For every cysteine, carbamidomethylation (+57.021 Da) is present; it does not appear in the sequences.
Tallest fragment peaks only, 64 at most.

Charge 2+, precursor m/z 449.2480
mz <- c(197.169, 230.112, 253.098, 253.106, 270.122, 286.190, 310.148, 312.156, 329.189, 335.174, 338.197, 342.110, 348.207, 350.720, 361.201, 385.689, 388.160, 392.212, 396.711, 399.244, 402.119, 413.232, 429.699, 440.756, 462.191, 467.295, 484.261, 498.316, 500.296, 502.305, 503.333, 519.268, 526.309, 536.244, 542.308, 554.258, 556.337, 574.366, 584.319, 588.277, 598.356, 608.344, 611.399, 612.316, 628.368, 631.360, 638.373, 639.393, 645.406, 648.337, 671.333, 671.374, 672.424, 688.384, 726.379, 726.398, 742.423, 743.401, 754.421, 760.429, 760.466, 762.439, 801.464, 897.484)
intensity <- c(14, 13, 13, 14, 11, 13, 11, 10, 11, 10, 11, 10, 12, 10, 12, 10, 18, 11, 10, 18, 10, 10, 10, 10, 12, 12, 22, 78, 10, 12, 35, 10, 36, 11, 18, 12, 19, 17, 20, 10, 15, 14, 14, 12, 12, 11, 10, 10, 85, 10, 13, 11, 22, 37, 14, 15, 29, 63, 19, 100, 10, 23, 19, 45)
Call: HDAASIKR
ID confidence: 0.95
Not ruled out: none in contention
Formula: C37H64N14O12; Mass error: -1.5 ppm; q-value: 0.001; Taxon: Escherichia coli; Cleavage: one end was not made by the enzyme
Annotation: 760.429 (y7), 645.406 (y6), 743.401 (y7-NH3), 503.333 (y4), 742.423 (y7-H2O), 574.366 (y5), 253.098 (b2), 286.190 (y2-NH3), 230.112 (internal-AAS), 628.368 (y6-NH3)

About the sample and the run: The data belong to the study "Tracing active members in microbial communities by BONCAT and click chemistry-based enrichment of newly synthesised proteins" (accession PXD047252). The study covers Saccharomyces cerevisiae and Escherichia coli str. K-12 substr. W3110. Digestion protease: trypsin. Instrument for these spectra: Bruker Daltonics timsTOF series.